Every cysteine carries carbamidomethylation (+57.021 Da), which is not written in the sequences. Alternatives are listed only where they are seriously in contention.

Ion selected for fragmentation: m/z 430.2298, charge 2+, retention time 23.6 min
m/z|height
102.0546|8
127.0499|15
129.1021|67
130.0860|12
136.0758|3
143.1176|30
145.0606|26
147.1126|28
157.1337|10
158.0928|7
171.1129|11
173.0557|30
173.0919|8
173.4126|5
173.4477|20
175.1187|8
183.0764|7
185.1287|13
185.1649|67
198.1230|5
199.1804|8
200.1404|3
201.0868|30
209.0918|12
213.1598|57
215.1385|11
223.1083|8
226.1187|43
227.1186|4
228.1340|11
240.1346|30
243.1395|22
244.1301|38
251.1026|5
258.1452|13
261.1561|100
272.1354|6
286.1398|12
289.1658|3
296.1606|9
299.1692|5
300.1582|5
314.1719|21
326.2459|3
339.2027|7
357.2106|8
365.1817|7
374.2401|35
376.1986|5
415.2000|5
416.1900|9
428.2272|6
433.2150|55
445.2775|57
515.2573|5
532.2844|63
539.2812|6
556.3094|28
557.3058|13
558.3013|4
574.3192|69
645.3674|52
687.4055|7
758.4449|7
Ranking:
#1 DGLEALNK	99%
Theoretical neutral mass: 858.4447 Da
Error: +0.4 ppm
Explained intensity: 45%
Bonds covered: 6 of 7
Source protein: Alcohol dehydrogenase, iron-dependent (HMPREF0397_0443, D5RB58)
Neutral mass: 858.445 Da
Peak annotations: y2 (261.1561), y5 (574.3192), y1-H2O (129.1021), y4 (445.2775), y2-NH3 (244.1301), y3 (374.2401), b2 (173.0557), y1 (147.1126), y5-H2O (556.3094), a2 (145.0606), LEA internal (314.1719), a3 (258.1452), b3 (286.1398), y1-NH3 (130.0860), LEA-H2O internal (296.1606), immonium E (102.0546), y3-NH3 (357.2106), y6 (687.4055), GLE internal (300.1582), ALN internal (299.1692)
Further peaks fit a co-eluting peptide: VLIVGSGGR, charge 2, m/z 429.26; its peaks: y1 (175.1187), b2 (213.1598), b3 (326.2459), y5 (433.2150), y6 (532.2844), y7 (645.3674)

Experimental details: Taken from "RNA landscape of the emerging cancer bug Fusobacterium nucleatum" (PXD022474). The sample was obtained from Fusobacterium nucleatum subsp. nucleatum ATCC 23726. The sample: strain: ATCC 23726. Enzyme: trypsin. Fragmentation: HCD; instrument: Orbitrap Fusion.